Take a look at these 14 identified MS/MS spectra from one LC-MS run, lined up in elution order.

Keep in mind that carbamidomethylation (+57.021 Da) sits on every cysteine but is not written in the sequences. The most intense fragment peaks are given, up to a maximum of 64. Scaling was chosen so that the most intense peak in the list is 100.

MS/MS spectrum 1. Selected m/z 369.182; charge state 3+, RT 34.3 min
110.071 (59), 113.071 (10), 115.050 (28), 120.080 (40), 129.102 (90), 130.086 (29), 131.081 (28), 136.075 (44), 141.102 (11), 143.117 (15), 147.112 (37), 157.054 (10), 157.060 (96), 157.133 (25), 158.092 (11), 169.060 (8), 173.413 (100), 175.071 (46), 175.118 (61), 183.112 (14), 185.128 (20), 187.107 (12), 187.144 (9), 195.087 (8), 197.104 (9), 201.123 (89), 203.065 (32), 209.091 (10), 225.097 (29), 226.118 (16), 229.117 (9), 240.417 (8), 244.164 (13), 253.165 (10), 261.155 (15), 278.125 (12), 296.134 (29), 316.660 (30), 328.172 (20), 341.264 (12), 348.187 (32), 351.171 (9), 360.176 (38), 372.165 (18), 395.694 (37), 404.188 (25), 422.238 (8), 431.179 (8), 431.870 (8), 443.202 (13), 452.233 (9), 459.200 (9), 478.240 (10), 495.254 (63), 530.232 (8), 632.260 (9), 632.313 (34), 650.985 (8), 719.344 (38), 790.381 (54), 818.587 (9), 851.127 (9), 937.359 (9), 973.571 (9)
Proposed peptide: SDIASHFSNK
How sure: 99%
Mods: none; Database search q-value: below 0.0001; From protein: Activity-dependent neuroprotector homeobox protein (ADNP, Q9H2P0); Protein's organism: Homo sapiens; Order not shown by the fragments: S1-D2
Matched peaks:
* 129.102 = y1-18
* 495.254 = y4
* 110.071 = immonium H
* 790.381 = y7
* 175.071 = a2
* 120.080 = immonium F
* 360.176 = y6^2
* 719.344 = y6
* 147.112 = y1
* 395.694 = y7^2
* 632.313 = y5
* 203.065 = b2
* 348.187 = y3
* 316.660 = y5^2
* 296.134 = internal ASH
* 130.086 = y1-17
* 131.081 = y2^2
* 372.165 = internal SHF
* 261.155 = y2
* 443.202 = internal ASHF
* 278.125 = internal ASH-18
* 351.171 = y6-18^2
* 452.233 = y8^2
* 459.200 = internal SHFS

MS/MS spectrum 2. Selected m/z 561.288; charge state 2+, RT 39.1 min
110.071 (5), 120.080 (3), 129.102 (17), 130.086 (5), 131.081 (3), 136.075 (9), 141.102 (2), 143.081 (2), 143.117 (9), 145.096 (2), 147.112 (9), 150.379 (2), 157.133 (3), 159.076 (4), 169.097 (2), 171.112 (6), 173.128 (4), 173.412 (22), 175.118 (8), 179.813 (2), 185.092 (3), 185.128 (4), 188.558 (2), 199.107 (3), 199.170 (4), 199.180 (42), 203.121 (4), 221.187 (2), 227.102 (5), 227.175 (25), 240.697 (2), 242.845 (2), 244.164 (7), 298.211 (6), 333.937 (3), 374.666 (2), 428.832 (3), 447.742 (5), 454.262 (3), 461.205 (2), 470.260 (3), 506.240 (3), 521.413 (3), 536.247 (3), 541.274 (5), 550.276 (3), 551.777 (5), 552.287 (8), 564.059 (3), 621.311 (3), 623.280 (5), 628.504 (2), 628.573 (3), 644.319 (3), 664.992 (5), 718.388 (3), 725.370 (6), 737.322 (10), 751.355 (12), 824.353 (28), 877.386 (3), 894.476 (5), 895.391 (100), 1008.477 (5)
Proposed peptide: LIASNSTMER
How sure: 99%
Mods: none; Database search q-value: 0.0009; From protein: Actin-like protein 6B (ACTL6B, O94805); Protein's organism: Homo sapiens; Order not shown by the fragments: T7-E9
Matched peaks:
* 895.391 = y8
* 199.180 = a2
* 824.353 = y7
* 227.175 = b2
* 737.322 = y6
* 175.118 = y1
* 298.211 = b3
* 623.280 = y5
* 1008.477 = y9
* 185.128 = internal IA
* 159.076 = internal AS
* 536.247 = y4
* 131.081 = internal AS-28
* 877.386 = y8-18
* 157.133 = internal IA-28

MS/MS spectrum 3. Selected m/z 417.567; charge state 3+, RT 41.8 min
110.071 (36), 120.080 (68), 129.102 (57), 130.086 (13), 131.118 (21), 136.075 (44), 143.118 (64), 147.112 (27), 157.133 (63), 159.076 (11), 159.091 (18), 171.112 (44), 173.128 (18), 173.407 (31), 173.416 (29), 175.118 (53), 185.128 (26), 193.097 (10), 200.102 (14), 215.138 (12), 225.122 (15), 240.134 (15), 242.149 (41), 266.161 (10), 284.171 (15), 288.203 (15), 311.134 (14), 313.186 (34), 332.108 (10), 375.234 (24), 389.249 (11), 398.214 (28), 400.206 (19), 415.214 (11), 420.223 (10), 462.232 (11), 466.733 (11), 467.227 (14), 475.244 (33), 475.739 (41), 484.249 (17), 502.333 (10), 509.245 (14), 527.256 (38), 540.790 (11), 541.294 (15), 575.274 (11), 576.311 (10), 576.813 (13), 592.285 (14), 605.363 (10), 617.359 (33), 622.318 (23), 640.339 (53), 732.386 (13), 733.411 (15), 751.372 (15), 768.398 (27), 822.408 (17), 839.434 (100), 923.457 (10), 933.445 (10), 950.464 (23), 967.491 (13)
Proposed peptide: VALQAQIENHK
How sure: 99%
Mods: none; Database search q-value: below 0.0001; From protein: Nesprin-2 (SYNE2, Q8WXH0); Protein's organism: Homo sapiens; Order not shown by the fragments: none
Matched peaks:
* 839.434 = y7
* 143.118 = a2
* 157.133 = internal AL-28
* 129.102 = y1-18
* 640.339 = y5
* 171.112 = b2
* 475.739 = y8-17^2
* 242.149 = internal LQ
* 527.256 = y4
* 110.071 = immonium H
* 313.186 = internal ALQ
* 475.244 = y8-18^2
* 398.214 = y3
* 768.398 = y6
* 147.112 = y1
* 185.128 = internal AL
* 950.464 = y8-17
* 822.408 = y7-17
* 484.249 = y8^2
* 751.372 = y6-17
* 284.171 = y2
* 200.102 = internal QA
* 509.245 = y4-18
* 130.086 = y1-17
* 967.491 = y8
* 576.813 = y10^2 M+1
* 540.790 = y9^2
* 266.161 = y2-18
* 576.311 = y10^2
* 420.223 = y7^2

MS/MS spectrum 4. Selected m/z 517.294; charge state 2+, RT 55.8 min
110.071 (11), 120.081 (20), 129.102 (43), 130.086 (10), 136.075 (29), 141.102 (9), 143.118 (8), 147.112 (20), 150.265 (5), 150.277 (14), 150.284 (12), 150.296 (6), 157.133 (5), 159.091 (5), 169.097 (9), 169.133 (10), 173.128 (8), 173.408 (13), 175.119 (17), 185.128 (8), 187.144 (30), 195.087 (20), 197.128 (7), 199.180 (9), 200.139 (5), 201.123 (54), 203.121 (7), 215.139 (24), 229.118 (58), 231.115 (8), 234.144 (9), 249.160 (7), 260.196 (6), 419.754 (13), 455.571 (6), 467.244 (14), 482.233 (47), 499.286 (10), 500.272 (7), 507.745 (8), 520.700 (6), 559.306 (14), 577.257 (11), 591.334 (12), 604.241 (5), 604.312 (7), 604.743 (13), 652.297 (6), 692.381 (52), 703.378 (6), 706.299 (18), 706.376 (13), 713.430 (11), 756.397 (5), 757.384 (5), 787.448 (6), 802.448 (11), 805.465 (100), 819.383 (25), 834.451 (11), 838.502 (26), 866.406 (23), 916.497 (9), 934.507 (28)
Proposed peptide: VEITTETIK
How sure: 99%
Mods: none; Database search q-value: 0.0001; From protein: GPI-anchor transamidase (PIGK, Q92643); Protein's organism: Homo sapiens; Order not shown by the fragments: T5-T7
Matched peaks:
* 805.465 = y7
* 229.118 = b2
* 201.123 = a2
* 692.381 = y6
* 129.102 = y1-18
* 934.507 = y8
* 147.112 = y1
* 591.334 = y5
* 130.086 = y1-17
* 916.497 = y8-18
* 260.196 = y2
* 787.448 = y7-18

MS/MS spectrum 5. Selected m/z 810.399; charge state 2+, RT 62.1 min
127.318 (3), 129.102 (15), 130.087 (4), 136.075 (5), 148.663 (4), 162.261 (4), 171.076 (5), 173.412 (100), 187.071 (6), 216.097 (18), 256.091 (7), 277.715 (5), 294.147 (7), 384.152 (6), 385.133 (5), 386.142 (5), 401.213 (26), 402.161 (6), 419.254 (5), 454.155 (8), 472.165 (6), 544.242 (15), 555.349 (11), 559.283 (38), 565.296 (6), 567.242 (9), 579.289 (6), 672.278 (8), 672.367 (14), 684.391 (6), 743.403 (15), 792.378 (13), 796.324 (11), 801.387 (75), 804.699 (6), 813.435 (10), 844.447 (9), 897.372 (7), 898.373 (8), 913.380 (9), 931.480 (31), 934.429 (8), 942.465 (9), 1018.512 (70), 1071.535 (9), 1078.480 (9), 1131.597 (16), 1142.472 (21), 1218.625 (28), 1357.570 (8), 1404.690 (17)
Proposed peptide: QSGESLSSTALGTPER
How sure: 99%
Mods: none; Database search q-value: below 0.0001; From protein: Transcription factor SOX-5 (SOX5, P35711); Protein's organism: Homo sapiens; Order not shown by the fragments: Q1-S2, G3-E4, G12-T13, P14-R16
Matched peaks:
* 801.387 = parent-18^2
* 1018.512 = y10
* 559.283 = y5
* 931.480 = y9
* 1218.625 = y12
* 401.213 = y3
* 216.097 = b2
* 1404.690 = y14
* 1131.597 = y11
* 743.403 = y7
* 672.367 = y6
* 844.447 = y8
* 672.278 = b7-17
* 256.091 = b3-17
* 187.071 = internal GE
* 472.165 = b5-17
* 384.152 = b4-18
* 402.161 = b4
* 385.133 = b4-17
Looks chimeric with: KIAELEEEQSQGSTTNSDWM[Oxidation]K (3+), giving y2 294.147, b5 555.349, b6 684.391, y6 796.324, b7 813.435, y7 897.372, y10 1142.472, y12 1357.570

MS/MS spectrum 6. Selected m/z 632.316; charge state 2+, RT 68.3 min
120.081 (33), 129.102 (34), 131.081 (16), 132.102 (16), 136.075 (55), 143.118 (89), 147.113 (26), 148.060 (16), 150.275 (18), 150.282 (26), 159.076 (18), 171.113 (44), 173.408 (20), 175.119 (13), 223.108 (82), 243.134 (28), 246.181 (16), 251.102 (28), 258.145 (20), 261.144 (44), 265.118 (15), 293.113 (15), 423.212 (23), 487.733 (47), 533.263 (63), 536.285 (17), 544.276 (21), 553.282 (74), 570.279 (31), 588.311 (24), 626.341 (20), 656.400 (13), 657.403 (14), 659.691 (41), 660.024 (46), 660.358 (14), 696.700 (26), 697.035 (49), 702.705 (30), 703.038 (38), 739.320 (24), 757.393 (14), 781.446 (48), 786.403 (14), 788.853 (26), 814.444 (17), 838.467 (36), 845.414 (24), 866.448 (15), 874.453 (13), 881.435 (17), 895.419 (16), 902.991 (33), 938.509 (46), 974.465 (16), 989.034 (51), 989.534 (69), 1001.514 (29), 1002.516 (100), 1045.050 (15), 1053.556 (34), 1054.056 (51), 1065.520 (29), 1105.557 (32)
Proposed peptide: ASPLTHSPPDEL
How sure: 90%
Mods: none; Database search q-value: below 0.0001; From protein: Protein canopy homolog 3 (CNPY3, Q9BT09); Protein's organism: Homo sapiens; Order not shown by the fragments: A1-S2, P3-L4, T5-S7, P8-D10
Matched peaks:
* 553.282 = y10^2
* 261.144 = y2
* 1105.557 = y10
* 570.279 = y5
* 243.134 = y2-18
* 544.276 = y10-18^2
* 159.076 = b2
* 895.419 = y8
* 131.081 = a2
* 132.102 = y1

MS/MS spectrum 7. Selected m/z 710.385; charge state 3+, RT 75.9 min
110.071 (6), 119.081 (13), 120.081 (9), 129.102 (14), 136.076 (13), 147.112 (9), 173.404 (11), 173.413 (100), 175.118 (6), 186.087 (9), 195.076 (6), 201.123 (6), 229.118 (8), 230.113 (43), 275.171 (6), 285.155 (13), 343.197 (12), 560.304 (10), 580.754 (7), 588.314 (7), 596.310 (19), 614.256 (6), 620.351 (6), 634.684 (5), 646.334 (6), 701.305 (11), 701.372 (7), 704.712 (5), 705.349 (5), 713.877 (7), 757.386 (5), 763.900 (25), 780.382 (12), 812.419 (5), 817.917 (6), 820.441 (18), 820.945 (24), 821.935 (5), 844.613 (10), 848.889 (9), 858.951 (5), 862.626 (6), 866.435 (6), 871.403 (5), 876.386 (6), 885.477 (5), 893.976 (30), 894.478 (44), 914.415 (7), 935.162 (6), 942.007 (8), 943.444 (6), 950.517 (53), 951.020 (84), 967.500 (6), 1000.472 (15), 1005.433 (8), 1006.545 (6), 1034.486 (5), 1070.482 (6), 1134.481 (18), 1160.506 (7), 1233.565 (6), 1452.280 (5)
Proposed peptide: TQLFLTNQRPEIQPTTNK
How sure: 90%
Mods: none; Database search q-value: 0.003; From protein: Zinc finger protein ZFPM2 (ZFPM2, Q8WW38); Protein's organism: Homo sapiens; Order not shown by the fragments: T1-Q2, T6-Q13, P14-N17
Matched peaks:
* 951.020 = y16^2 M+1
* 950.517 = y16^2
* 894.478 = y15^2 M+1
* 230.113 = b2
* 893.976 = y15^2
* 763.900 = y13^2
* 820.945 = y14^2 M+1
* 820.441 = y14^2
* 129.102 = y1-18
* 343.197 = b3
* 560.304 = y5
* 120.081 = immonium F
* 147.112 = y1
* 942.007 = y16-17^2
* 704.712 = parent-17^3

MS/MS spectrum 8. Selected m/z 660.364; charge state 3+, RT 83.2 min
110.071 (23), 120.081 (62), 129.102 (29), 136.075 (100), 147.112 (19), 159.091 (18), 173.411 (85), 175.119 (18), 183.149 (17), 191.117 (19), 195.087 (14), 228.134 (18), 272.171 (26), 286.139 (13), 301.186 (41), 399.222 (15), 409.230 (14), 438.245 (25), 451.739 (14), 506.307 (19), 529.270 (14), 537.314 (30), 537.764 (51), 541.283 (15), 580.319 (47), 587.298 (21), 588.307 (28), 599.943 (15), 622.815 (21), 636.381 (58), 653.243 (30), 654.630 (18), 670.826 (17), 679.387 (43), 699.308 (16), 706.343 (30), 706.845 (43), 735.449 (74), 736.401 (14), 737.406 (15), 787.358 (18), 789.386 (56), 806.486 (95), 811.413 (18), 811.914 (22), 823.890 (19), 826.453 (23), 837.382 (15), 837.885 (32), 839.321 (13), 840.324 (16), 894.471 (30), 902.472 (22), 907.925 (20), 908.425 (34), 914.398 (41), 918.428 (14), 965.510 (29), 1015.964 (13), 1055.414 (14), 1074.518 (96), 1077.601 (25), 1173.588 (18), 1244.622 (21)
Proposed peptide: GVDRTPYLGDVAVVVHPGK
How sure: 99%
Mods: none; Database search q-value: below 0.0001; From protein: Dihydropyrimidinase-related protein 5 (DPYSL5, Q9BPU6); Protein's organism: Homo sapiens; Order not shown by the fragments: G1-T5, P6-Y7, G9-D10, P17-G18
Matched peaks:
* 136.075 = immonium Y
* 1074.518 = b10
* 806.486 = y8
* 735.449 = y7
* 636.381 = y6
* 789.386 = b7
* 537.764 = b10^2
* 301.186 = y3
* 537.314 = y5
* 129.102 = a2
* 438.245 = y4
* 1077.601 = y11
* 110.071 = immonium H
* 902.472 = b8
* 622.815 = b12^2
* 587.298 = b11^2
* 1244.622 = b12
* 147.112 = y1
* 1173.588 = b11
* 529.270 = b5
* 451.739 = b8^2
* 286.139 = internal LGD

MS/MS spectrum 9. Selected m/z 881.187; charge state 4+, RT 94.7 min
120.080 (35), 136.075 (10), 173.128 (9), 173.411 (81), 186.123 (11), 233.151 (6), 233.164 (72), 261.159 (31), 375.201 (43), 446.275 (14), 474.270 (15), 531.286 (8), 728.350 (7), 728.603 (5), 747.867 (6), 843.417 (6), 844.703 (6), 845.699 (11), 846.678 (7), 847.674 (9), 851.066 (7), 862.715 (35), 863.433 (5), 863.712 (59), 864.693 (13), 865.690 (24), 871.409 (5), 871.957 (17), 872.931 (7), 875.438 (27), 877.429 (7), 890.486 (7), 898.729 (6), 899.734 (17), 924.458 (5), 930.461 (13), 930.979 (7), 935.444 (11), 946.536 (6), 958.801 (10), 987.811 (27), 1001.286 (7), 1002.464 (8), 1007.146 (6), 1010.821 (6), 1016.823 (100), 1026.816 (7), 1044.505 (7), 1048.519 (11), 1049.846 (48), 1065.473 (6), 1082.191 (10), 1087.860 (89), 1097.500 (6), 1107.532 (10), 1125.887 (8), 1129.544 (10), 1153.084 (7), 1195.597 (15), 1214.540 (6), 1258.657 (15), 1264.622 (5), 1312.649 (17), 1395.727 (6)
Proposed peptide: FLNVSSSYPHSGGSELVLHDHPIISTTDNLER
How sure: 90%
Mods: none; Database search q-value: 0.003; From protein: T-box brain protein 1 (TBR1, Q16650); Protein's organism: Homo sapiens; Order not shown by the fragments: F1-L2, S7-Y8, P9-H10, S11-D20, P22-I23, S25-D28, N29-R32
Matched peaks:
* 1016.823 = y28^3
* 1087.860 = y30^3
* 233.164 = a2
* 1049.846 = y29^3
* 375.201 = b3
* 120.080 = immonium F
* 261.159 = b2
* 875.438 = y24^3
* 987.811 = y27^3
* 1312.649 = y24^2
* 1258.657 = y11
* 1195.597 = y22^2
* 474.270 = b4
* 446.275 = a4
* 935.444 = y8
* 1048.519 = y9
* 958.801 = y26^3
* 136.075 = immonium Y
* 531.286 = y4
* 1395.727 = y12

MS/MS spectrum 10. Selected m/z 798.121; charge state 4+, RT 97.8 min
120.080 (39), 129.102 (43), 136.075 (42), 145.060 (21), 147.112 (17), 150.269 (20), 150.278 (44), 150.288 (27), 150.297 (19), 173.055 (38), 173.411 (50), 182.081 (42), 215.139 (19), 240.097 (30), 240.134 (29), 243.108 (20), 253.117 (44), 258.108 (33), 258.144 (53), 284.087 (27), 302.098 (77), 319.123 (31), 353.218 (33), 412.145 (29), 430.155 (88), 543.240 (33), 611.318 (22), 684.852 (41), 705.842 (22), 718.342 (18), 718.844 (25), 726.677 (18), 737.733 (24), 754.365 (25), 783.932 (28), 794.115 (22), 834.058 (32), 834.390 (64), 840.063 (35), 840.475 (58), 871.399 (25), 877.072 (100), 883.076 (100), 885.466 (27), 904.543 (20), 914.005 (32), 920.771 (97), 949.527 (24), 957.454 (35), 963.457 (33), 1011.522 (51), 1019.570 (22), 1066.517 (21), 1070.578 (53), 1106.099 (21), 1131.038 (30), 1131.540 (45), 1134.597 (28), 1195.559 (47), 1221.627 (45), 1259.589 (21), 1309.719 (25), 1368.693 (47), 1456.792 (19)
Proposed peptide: DGEQIEQEEDDEKYIFSDDSSQLTIKK
How sure: 99%
Mods: none; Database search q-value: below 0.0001; From protein: Neural cell adhesion molecule 1 (NCAM1, P13591); Protein's organism: Homo sapiens; Order not shown by the fragments: D1-G2, D10-I15, S20-K26
Matched peaks:
* 883.076 = y22^3
* 920.771 = y23^3
* 430.155 = b4
* 302.098 = b3
* 258.144 = internal EK
* 1195.559 = y20^2
* 1368.693 = y12
* 1221.627 = y11
* 1131.540 = y19^2 M+1
* 129.102 = y1-18
* 136.075 = immonium Y
* 684.852 = y12^2
* 120.080 = immonium F
* 173.055 = b2
* 840.063 = y21^3
* 543.240 = b5
* 963.457 = y24^3
* 258.108 = internal EQ
* 240.097 = internal EQ-18
* 1131.038 = y19^2
* 240.134 = internal EK-18
* 412.145 = b4-18
* 1134.597 = y10
* 284.087 = b3-18
* 754.365 = y19^3
* 611.318 = y11^2
* 1019.570 = y9
* 1066.517 = y18^2
* 145.060 = a2
* 1259.589 = y21^2
* 904.543 = y8
* 215.139 = internal LT
* 147.112 = y1

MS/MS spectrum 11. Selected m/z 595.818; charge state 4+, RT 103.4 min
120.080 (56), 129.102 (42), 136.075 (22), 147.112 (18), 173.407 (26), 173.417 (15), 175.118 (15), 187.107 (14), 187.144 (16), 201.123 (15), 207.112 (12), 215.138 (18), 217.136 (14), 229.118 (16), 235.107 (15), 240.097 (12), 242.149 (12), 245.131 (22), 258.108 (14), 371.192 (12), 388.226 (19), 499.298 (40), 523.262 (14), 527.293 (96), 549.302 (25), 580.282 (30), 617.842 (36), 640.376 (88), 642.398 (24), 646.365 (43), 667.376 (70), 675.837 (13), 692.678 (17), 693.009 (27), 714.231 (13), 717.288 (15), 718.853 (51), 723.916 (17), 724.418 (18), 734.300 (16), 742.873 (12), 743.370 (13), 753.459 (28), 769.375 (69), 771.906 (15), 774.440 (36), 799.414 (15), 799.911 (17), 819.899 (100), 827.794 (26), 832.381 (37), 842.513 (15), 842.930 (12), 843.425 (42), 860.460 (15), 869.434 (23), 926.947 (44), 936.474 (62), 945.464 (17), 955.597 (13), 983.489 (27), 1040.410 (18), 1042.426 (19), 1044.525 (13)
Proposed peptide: EASM[Oxidation]EGIVTIVGLKPETTYAVR
How sure: 90%
Mods: oxidation on M4; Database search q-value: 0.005; From protein: Neural cell adhesion molecule 1 (NCAM1, P13591); Protein's organism: Homo sapiens; Order not shown by the fragments: E1-I7, G12-K14, P15-V21
Matched peaks:
* 667.376 = y12^2
* 769.375 = b8-64
* 936.474 = y8
* 774.440 = y14^2
* 617.842 = y11^2
* 136.075 = immonium Y
* 724.418 = y13^2 M+1
* 723.916 = y13^2
* 734.300 = b7
* 175.118 = y1

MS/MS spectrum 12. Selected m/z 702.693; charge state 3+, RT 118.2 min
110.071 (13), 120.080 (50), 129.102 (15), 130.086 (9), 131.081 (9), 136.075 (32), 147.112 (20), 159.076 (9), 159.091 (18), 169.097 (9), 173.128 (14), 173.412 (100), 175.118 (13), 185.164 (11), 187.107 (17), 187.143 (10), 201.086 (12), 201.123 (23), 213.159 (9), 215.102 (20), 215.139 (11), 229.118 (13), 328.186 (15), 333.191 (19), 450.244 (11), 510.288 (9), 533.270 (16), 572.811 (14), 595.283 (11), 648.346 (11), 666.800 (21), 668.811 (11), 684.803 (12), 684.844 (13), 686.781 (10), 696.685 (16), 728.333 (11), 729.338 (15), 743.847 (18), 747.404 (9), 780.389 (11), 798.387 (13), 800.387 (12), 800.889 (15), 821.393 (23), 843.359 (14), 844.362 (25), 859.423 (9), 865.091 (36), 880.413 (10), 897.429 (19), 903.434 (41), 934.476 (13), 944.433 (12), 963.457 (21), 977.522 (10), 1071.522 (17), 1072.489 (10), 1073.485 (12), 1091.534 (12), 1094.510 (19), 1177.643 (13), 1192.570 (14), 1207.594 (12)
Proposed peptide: EAVEKEFEPLLNWMKDK
How sure: 90%
Mods: none; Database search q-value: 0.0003; From protein: Endoplasmin (HSP90B1, P14625); Protein's organism: Homo sapiens; Order not shown by the fragments: E1-A2, V3-E8, P9-L10, N12-D16
Matched peaks:
* 120.080 = immonium F
* 821.393 = y6
* 147.112 = y1
* 159.091 = immonium W
* 187.107 = y3-17^2
* 696.685 = parent-18^3
* 129.102 = y1-18
* 572.811 = y9^2
* 934.476 = y7
* 201.086 = b2
* 944.433 = b8-18
* 130.086 = y1-17

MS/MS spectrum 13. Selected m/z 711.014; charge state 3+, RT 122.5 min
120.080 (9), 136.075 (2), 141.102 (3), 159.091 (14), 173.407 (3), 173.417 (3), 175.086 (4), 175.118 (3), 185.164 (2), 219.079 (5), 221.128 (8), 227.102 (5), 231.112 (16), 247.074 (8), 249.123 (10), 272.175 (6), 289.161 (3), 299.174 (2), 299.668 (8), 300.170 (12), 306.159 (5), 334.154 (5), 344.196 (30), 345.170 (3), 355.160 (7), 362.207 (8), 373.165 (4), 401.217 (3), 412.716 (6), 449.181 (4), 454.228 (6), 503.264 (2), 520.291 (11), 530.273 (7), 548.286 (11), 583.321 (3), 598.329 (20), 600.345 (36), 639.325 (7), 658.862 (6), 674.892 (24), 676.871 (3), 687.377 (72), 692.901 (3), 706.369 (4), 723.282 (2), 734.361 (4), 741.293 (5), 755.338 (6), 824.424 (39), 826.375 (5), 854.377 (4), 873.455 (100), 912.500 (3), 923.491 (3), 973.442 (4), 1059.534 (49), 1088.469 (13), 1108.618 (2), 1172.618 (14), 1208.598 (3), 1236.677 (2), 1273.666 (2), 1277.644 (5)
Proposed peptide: DMISMYLPGAEVPEPAAPSR
How sure: 90%
Mods: none; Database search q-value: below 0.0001; From protein: Transcription factor SOX-2 (SOX2, P48431); Protein's organism: Homo sapiens; Order not shown by the fragments: D1-M2, I3-Y6, P8-E11, P13-E14, P15-S19
Matched peaks:
* 824.424 = y8
* 598.329 = y6
* 247.074 = b2
* 299.668 = y6^2
* 639.325 = y13^2
* 412.716 = y8^2
* 1277.644 = y13
* 741.293 = b6
* 219.079 = a2
* 854.377 = b7
* 175.118 = y1
* 923.491 = y9
* 136.075 = immonium Y
* 723.282 = b6-18
Looks chimeric with: FTLWWSPTINR (2+), giving b2 249.123, y2 289.161, b3 362.207, b4 548.286, y5 600.345, y6 687.377, b5 734.361, y7 873.455, y8 1059.534, y9 1172.618, y10 1273.666

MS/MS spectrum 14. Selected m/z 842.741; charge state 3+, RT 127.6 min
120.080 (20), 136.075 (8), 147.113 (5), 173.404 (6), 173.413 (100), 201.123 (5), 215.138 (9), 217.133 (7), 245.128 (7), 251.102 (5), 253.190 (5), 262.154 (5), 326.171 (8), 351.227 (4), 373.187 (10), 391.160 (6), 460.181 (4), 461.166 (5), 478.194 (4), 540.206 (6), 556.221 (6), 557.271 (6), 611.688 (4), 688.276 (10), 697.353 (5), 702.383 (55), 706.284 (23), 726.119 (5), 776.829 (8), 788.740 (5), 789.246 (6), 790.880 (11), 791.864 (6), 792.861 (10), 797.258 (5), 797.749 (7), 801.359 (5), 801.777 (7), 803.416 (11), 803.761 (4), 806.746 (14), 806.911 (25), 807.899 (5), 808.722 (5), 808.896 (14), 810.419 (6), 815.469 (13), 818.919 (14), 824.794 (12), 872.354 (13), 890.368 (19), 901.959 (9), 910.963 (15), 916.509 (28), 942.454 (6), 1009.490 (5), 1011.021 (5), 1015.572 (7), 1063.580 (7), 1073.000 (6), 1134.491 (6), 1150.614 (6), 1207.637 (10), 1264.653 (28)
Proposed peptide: QFDSPMPSPFQGGSFTLPLDVMK
How sure: 99%
Mods: none; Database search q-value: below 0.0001; From protein: Microtubule-associated protein 2 (MAP2, P11137); Protein's organism: Homo sapiens; Order not shown by the fragments: Q1-D3, P5-M6, P7-S8, P9-F10, P18-M22
Matched peaks:
* 702.383 = y6
* 1264.653 = y12
* 916.509 = y8
* 706.284 = b6
* 120.080 = immonium F
* 890.368 = b8
* 910.963 = y17^2
* 818.919 = y15^2
* 815.469 = y7
* 872.354 = b8-18
* 373.187 = internal PFQ
* 1207.637 = y11
* 688.276 = b6-18
* 901.959 = y17-18^2
* 215.138 = internal TL
* 326.171 = internal PLD
* 1063.580 = y9
* 245.128 = internal PF
* 217.133 = internal PF-28
* 1134.491 = b10
* 557.271 = internal PSPFQ
* 391.160 = b3
* 1150.614 = y10
* 461.166 = b4-17
* 147.113 = y1
* 460.181 = b4-18
* 478.194 = b4

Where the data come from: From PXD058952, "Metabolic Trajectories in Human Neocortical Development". Sampled organism(s): Homo sapiens. Protein cleavage by trypsin. The peptide ions were fragmented by HCD; the mass spectrometer was Orbitrap Fusion.